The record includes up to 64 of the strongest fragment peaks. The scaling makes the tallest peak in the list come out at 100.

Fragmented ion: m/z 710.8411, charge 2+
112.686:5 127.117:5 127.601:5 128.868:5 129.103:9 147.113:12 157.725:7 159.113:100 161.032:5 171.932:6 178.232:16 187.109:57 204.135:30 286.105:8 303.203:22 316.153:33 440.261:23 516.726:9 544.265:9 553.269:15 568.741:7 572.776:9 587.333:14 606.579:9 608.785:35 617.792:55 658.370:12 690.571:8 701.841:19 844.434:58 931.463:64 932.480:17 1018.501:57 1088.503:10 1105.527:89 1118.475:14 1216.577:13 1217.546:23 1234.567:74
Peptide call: SVESSSGEAFHVGK
Match confidence: secure, 99%
Other candidates: none
PTMs: none
Formula: C60H93N17O23
Theoretical neutral mass: 1419.6630 Da
Error: +3.3 ppm
Share of listed intensity explained: 88%
Observed mass: 1419.668 Da
Cleavage: one end was not made by the enzyme
Order taken from the database: S1-V2, G7-E8
Peaks accounted for: y1-H2O = 129.103 | y1 = 147.113 | a2 = 159.113 | b2 = 187.109 | y2 = 204.135 | y3 = 303.203 | b3 = 316.153 | y4 = 440.261 | y11-H2O²⁺ = 544.265 | y11²⁺ = 553.269 | y5 = 587.333 | y12-H2O²⁺ = 608.785 | y12²⁺ = 617.792 | y6 = 658.370 | p-H2O²⁺ = 701.841 | y8 = 844.434 | y9 = 931.463 | y10 = 1018.501 | y11-NH3 = 1088.503 | y11 = 1105.527 | b11 = 1118.475 | y12-H2O = 1216.577 | b12 = 1217.546 | y12 = 1234.567

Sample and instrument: Derived from Mus musculus. Experimental condition: strain: MIN6; material: small extracellular vesicles from beta cells; treatment: pro-inflammatory cytokines. The protease here was trypsin. Peptides were fragmented with HCD and the spectra were recorded on Orbitrap Fusion Lumos.